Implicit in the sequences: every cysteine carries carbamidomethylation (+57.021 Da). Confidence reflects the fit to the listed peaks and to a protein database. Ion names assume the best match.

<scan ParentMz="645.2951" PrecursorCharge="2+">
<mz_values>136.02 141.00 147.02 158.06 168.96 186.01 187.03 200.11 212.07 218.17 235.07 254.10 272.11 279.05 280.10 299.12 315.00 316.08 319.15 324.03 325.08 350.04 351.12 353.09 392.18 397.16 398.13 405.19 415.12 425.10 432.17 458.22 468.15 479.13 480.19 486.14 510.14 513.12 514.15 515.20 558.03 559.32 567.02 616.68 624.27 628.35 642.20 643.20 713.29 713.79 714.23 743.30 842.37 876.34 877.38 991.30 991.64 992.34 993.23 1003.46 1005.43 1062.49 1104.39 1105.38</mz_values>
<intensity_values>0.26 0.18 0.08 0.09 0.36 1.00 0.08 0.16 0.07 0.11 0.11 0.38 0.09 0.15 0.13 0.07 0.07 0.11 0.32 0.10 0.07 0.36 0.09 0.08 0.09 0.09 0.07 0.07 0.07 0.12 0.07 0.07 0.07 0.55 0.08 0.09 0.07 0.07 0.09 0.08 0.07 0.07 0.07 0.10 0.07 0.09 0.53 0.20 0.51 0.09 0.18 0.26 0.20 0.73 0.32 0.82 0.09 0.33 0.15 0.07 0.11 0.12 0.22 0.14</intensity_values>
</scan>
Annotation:
136.02 → immonium Y
147.02 → y1
158.06 → a2
168.96 → b2-NH3
186.01 → b2
200.11 → y2-H2O
218.17 → y2
299.12 → b3
319.15 → y3
397.16 → b4-NH3
479.13 → y4
480.19 → y4+i
559.32 → b5-H2O
624.27 → y5-H2O
642.20 → y5
643.20 → y5+i
713.29 → y6
876.34 → y7
877.38 → y7+i
991.30 → y8
1104.39 → y9
1105.38 → y9+i
Candidates, best first:
#1 ANIDYAYCTAK [0.99]
Molecular formula: C56H84N14O19S
Calculated monoisotopic mass: 1288.5758 Da
Error: -0.1 ppm
Matched intensity: 57%
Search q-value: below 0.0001
From protein: Small ribosomal subunit protein uS3 (rpsC, Q110B3)
Location: 182-192
Protein's organism: Trichodesmium erythraeum
Precursor neutral mass: 1288.576 Da

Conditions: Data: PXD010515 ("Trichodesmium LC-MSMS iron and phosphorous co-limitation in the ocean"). Sample species: Trichodesmium erythraeum IMS101. Experimental condition: strain: IMS101. Protease used: trypsin. The peptides were measured on Orbitrap Fusion. The fragment scans are low resolution (about ±0.5 m/z).